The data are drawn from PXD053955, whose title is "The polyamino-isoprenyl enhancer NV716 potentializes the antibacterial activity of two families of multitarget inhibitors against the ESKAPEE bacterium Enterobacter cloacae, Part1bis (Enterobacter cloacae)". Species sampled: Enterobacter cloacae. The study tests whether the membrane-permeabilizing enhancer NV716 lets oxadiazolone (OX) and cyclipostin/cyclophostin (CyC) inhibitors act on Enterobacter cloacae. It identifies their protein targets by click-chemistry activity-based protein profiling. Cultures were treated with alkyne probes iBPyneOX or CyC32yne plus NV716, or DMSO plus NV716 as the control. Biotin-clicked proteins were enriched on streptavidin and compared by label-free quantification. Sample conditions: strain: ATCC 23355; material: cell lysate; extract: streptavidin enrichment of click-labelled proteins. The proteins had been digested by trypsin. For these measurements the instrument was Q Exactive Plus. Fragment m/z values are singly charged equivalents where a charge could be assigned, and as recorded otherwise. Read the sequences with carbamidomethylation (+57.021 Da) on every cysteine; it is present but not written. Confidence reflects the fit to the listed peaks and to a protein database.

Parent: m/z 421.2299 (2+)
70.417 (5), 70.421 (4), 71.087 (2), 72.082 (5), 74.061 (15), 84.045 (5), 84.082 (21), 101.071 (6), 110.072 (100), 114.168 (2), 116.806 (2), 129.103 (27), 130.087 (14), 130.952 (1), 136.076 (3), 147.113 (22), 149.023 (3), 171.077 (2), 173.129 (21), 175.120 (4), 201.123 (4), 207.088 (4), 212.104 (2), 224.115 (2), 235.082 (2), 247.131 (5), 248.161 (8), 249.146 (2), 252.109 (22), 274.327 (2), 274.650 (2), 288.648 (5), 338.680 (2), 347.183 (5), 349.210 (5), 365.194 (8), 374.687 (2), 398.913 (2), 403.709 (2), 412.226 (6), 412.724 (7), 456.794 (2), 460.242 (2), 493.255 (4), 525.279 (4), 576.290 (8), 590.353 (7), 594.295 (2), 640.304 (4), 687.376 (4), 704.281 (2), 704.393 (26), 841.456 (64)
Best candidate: HNLQTTK
Confidence: very high
Alternatives: -
Modified residues: none | Calculated mass: 840.4454 Da | Precursor error: -0.1 ppm | Share of listed intensity explained: 82% | Backbone bonds with an ion: 6 of 6 | Precursor neutral mass: 840.445 Da | Order not fixed by the main ion series: none
Peak assignments: y(1)+ (147.113) | y(2)+ (248.161) | y(3)+ (349.210) | y(5)+ (590.353) | y(6)+ (704.393) | b(2)+ (252.109) | b(3)+ (365.194) | b(4)+ (493.255) | b(4)++ (247.131) | b(5)+ (594.295) | y(1)-H2O+ (129.103) | y(1)-NH3+ (130.087) | y(4)-NH3+ (460.242) | y(6)-NH3+ (687.376) | b(2)-NH3+ (235.082) | b(3)-H2O+ (347.183) | b(5)-H2O+ (576.290) | b(5)-H2O++ (288.648) | a(2)+ (224.115) | prec-H2O++ (412.226) | prec-NH3++ (412.724) | prec+ (841.456) | immonium T (74.061) | immonium Q-NH3 (84.045) | immonium K-NH3 (84.082) | immonium Q (101.071) | immonium H (110.072)